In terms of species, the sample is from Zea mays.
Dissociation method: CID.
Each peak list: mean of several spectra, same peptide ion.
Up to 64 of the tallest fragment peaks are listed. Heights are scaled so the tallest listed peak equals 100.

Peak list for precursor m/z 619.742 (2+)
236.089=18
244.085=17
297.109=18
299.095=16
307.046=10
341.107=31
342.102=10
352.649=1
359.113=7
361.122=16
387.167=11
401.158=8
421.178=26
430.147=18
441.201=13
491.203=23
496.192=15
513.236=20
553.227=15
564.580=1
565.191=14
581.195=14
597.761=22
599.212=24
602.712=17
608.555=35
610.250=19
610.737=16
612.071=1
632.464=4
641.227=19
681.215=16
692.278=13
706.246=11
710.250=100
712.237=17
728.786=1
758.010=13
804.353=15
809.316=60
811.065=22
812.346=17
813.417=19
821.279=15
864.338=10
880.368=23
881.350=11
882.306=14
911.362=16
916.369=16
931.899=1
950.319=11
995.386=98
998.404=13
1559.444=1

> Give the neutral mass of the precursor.
It is 1237.469 Da, since (m/z − 1.00728) × 2 gives that value.

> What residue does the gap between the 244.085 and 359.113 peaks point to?
gap=115.028; residue=aspartate (D); residue mass=115.027

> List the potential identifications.
DQDAVEC(cam)C(cam)NK
Certainty: secure

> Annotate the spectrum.
710.250 y5
995.386 y8
809.316 y6
341.107 b3-H2O
421.178 y3
880.368 y7
641.227 b6-NH3
430.147 b4
244.085 b2
610.737 p-H2O^2
553.227 y9-H2O^2
581.195 y4
359.113 b3

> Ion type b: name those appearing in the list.
b2, b3 and b4.

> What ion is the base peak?
The peak at m/z 710.250 is y5: the last 5 residues (ECCNK), charge 1+.

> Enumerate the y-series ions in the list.
y3, y4, y5, y6, y7 and y8.